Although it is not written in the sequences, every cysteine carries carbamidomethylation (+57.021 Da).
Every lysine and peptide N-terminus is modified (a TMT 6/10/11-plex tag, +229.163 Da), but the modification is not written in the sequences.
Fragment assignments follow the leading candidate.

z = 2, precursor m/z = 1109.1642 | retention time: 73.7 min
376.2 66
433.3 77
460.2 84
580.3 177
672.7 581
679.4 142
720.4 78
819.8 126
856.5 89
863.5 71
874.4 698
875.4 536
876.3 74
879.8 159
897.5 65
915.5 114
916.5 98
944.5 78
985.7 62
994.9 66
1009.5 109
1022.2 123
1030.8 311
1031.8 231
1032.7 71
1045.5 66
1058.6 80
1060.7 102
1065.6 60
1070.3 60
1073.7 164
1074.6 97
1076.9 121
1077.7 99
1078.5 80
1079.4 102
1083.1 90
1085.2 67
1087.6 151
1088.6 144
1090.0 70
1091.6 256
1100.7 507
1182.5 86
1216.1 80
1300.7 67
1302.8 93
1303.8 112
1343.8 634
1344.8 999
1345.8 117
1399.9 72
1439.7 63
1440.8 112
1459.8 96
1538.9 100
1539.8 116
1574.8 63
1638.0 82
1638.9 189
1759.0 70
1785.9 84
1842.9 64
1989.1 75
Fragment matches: -
Candidate sequences: unknown

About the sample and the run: Species sampled: Homo sapiens. Sample conditions: material: formalin-fixed paraffin-embedded tumour tissue; clinical group: soft tissue sarcoma; mixed: 10 sarcoma patient samples plus pooled reference; fraction: high-pH fraction 04. Digested with trypsin. The fragmentation method was CID, and the measurements were made on Orbitrap Fusion Lumos. Fragments were measured at unit resolution, so match them within 0.5 m/z.